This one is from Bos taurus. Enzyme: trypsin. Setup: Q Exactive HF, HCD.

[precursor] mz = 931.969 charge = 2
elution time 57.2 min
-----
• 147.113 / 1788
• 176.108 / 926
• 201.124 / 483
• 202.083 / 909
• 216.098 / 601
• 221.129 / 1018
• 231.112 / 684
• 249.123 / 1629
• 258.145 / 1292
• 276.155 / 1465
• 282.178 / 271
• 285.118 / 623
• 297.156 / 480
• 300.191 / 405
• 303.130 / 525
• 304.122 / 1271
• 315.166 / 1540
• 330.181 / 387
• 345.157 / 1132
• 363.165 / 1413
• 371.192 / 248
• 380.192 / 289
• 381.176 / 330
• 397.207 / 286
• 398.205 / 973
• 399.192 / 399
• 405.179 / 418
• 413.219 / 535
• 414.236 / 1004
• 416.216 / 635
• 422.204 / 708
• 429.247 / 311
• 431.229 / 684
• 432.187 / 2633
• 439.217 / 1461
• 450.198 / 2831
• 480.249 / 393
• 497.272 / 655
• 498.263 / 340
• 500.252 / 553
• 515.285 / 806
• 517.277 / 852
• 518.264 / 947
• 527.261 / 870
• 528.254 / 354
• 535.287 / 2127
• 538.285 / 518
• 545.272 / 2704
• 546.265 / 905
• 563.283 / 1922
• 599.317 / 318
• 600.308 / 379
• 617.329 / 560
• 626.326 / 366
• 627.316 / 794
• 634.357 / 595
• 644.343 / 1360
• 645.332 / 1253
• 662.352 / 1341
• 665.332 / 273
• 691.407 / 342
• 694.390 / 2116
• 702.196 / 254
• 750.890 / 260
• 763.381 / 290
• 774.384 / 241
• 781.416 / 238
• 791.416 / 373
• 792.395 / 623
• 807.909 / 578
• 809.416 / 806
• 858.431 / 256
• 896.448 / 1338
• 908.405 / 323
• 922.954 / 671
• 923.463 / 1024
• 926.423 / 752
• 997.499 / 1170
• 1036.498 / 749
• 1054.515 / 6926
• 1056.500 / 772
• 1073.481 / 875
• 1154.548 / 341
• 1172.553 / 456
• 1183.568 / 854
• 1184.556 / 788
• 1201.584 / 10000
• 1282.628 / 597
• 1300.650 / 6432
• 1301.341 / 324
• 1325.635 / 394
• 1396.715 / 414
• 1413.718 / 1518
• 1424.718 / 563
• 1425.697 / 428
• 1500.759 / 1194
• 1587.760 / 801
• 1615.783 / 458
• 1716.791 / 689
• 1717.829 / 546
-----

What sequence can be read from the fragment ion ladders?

Charge 2+ and m/z 931.969 put the neutral mass of the precursor at 1861.923 Da.

y-ion series, C-terminus onward, starting at 19.018 (water plus a proton):
y1 147.113: +128.095 = K
y2 276.155: +129.042 = E
y3 439.217: +163.062 = Y
y4 538.285: +99.068 = V
y5 694.390: +156.105 = R
y7 896.448: +202.058 = maybe A + M, or D + S; order not shown
y8 997.499: +101.051 = T
y10 1201.584: +204.085 = maybe F + G; order not shown
y11 1300.650: +99.066 = V
y12 1413.718: +113.068 = L/I
y13 1500.759: +87.041 = S
Mass difference, last y ion to MH+: 362.17 = an open gap

b ladder as read from the N-terminus, with a proton (1.007) as the base:
b2 249.123: +248.116 = maybe F + T; order not shown
b3 363.165: +114.042 = N
b4 450.198: +87.033 = S
b5 563.283: +113.085 = L/I
b6 662.352: +99.069 = V
b7 809.416: +147.064 = F
b? 1054.515: +245.099 = maybe M + N; order not shown
b? 1325.635: +271.120 = maybe D + R; order not shown
b? 1424.718: +99.083 = V
Last b -> MH+ - H2O (whole peptide): 420.20 = an open gap

Between the cleavages of b 809.416 and y 997.499, by the precursor mass: 57.02 = G
Between the cleavages of b 1054.515 and y 896.448, by the precursor mass: 87.02 = S
Between the cleavages of b 1054.515 and y 694.390, by the precursor mass: 115.03 = D

What the steps support is (248.116 Da)NSLVFGTSDRVYEK; they leave the rest open. Any L could be I.

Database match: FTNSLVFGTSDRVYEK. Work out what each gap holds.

The gap of 248.116 is FT, calculated 248.116.
Calculated mass 1861.921 Da; observed 1861.923 Da.

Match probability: 99%
Peak labels: {"147.113": "y1", "276.155": "y2", "439.217": "y3", "538.285": "y4", "694.390": "y5", "896.448": "y7", "997.499": "y8", "1201.584": "y10", "1300.650": "y11", "1413.718": "y12", "1500.759": "y13", "750.890": "y13^2+", "807.909": "y14^2+", "858.431": "y15^2+", "249.123": "b2", "363.165": "b3", "450.198": "b4", "563.283": "b5", "662.352": "b6", "809.416": "b7", "1054.515": "b10", "1325.635": "b12", "1424.718": "b13", "1587.760": "b14", "1716.791": "b15", "258.145": "y2-H2O", "1183.568": "y10-H2O", "1184.556": "y10-NH3", "1282.628": "y11-H2O", "1396.715": "y12-NH3", "231.112": "b2-H2O", "345.157": "b3-H2O", "432.187": "b4-H2O", "545.272": "b5-H2O", "546.265": "b5-NH3", "644.343": "b6-H2O", "645.332": "b6-NH3", "791.416": "b7-H2O", "792.395": "b7-NH3", "1036.498": "b10-H2O", "221.129": "a2", "422.204": "a4", "535.287": "a5", "634.357": "a6", "922.954": "p-H2O^2+", "923.463": "p-NH3^2+", "201.124": "int SL", "202.083": "int NS", "216.098": "int TN", "282.178": "int SLV-H2O", "285.118": "int TNS-H2O", "297.156": "int NSL-H2O", "300.191": "int SLV", "303.130": "int TNS", "315.166": "int NSL", "414.236": "int NSLV", "416.216": "int TNSL"}